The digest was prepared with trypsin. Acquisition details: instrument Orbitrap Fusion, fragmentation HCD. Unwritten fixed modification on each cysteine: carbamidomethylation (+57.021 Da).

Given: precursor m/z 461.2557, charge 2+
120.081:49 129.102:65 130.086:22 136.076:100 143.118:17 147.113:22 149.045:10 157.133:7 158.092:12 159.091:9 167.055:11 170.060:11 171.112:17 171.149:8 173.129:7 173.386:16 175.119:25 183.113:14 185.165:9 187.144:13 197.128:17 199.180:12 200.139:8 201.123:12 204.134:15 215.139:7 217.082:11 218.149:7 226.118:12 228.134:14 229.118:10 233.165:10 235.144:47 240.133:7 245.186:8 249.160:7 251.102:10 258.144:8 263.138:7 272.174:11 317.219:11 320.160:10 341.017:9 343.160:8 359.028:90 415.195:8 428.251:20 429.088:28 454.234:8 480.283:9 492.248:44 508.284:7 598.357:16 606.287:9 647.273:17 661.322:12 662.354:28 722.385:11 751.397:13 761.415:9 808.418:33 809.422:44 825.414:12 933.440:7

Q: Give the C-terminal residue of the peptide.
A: Lysine [K].

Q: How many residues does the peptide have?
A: 9 residues long.

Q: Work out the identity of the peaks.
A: 147.113 is y1+ +K; 204.134 is y2+ +G; 317.219 is y3+ +L; 480.283 is y4+ +Y; 751.397 is y7+ +GDV; 808.418 is y8+ +G; 171.112 is b2+ +LG; 228.134 is b3+ +G; 343.160 is b4+ +D; 129.102 is y1-H2O+; 130.086 is y1-NH3+; 143.118 is a2+; 200.139 is a3+; 136.076 is Y immonium

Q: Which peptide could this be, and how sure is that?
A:
  LGGDVYLGK (confidence 99%)

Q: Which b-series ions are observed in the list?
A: b2, b3 and b4.